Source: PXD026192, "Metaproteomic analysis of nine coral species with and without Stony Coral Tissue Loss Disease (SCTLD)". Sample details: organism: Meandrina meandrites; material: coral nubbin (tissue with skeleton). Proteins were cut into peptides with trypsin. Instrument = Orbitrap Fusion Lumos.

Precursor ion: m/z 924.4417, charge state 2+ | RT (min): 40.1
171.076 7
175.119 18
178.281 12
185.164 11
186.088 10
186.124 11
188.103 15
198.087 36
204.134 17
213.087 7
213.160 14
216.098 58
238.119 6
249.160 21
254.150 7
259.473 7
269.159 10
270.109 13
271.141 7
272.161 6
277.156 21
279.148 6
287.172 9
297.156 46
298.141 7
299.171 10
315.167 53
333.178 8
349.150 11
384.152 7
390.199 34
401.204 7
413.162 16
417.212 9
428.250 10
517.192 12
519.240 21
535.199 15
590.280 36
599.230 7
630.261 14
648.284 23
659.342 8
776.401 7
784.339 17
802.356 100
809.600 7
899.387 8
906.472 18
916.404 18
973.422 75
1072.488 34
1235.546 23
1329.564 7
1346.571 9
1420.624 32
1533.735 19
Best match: NTVLGQYIGNPDAEGDGK
Est. probability: 0.90
Other contenders: none
Elemental formula: C78H122N22O30; Calculated mass: 1846.8697 Da; Intensity explained: 39%; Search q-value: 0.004; Specificity: one end was not made by the enzyme; Residues the ladder does not order: N1-T2, G5-Q6, I8-D16, G17-K18
Fragment ions:
- 186.124: y2-H2O
- 188.103: a2
- 198.087: b2-H2O
- 204.134: y2
- 216.098: b2
- 287.172: a3
- 297.156: b3-H2O
- 298.141: b3-NH3
- 299.171: int. LGQ
- 315.167: b3
- 349.150: int. GQY
- 384.152: int. GNPD
- 428.250: b4
- 776.401: b7
- 1072.488: y11
- 1235.546: y12
- 1346.571: y13-NH3
- 1420.624: y14
- 1533.735: y15